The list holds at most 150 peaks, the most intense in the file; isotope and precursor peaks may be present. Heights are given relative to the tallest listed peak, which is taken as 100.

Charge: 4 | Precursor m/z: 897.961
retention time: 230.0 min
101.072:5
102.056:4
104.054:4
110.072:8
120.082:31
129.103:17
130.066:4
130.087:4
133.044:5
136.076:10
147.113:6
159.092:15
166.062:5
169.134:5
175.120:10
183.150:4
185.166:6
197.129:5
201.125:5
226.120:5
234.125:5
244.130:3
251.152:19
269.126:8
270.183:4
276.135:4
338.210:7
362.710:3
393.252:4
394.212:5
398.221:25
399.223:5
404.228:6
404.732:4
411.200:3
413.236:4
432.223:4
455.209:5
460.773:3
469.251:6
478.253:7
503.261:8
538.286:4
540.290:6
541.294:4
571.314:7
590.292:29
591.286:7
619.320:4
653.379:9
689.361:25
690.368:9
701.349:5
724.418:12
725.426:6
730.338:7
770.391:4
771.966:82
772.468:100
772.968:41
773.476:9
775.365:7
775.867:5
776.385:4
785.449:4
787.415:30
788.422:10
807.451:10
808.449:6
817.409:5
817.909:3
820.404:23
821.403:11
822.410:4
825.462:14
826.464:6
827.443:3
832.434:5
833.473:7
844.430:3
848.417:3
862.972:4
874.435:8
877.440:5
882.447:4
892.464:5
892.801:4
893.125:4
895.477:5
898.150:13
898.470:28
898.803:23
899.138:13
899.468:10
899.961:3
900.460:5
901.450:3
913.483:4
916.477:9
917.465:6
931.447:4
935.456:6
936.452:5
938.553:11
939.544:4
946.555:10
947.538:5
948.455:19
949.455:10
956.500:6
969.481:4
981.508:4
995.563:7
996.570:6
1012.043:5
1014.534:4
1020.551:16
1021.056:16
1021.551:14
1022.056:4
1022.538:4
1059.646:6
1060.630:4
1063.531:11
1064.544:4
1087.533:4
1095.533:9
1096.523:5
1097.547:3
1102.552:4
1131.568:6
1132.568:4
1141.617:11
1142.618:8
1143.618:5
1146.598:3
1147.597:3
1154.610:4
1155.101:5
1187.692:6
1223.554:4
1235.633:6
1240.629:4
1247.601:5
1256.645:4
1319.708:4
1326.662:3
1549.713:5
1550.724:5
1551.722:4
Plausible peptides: {"RQAPSIATIGSTC[Carbamidomethyl]DLNLKIPGNWFQMVSAQER": 0.99}
Modified residues: carbamidomethylation on C13 | Calculated monoisotopic mass: 3587.7977 Da | Organism: Homo sapiens | Order taken from the database: R1-S5, S11-I19, P20-N22, Q30-E31
What each peak is:
175.120,y1
432.223,y3
503.261,y4
590.292,y5
689.361,y6
820.404,y7
948.455,y8
1095.533,y9
1549.713,y13
775.365,y13^2+
540.290,b5
653.379,b6
724.418,b7
362.710,b7^2+
825.462,b8
413.236,b8^2+
938.553,b9
995.563,b10
1020.551,b19^2+
1154.610,b22^2+
931.447,y8-NH3
807.451,b8-H2O
404.228,b8-H2O^2+
460.773,b9-H2O^2+
1326.662,b13-NH3
1012.043,b19-NH3^2+
269.126,int(PGN)
455.209,int(PGNW)
730.338,int(PGNWFQ)
101.072,imm. Q
102.056,imm. E
104.054,imm. M
120.082,imm. F
133.044,imm. C(cam)
159.092,imm. W
404.732,b8-H2O^2+ isotope
541.294,b5 isotope
690.368,y6 isotope
725.426,b7 isotope
775.867,y13^2+ isotope
808.449,b8-H2O isotope
821.403,y7 isotope
822.410,y7 2nd isotope
826.464,b8 isotope
949.455,y8 isotope
996.570,b10 isotope
1021.056,b19^2+ isotope
1021.551,b19^2+ 2nd isotope
1022.056,b19^2+ 3rd isotope
1155.101,b22^2+ isotope
1550.724,y13 isotope
1551.722,y13 2nd isotope

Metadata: Sample species: Homo sapiens. Sample conditions: material: cell line; strain: OVCA433. The proteins had been digested by trypsin. The data were collected using HCD fragmentation.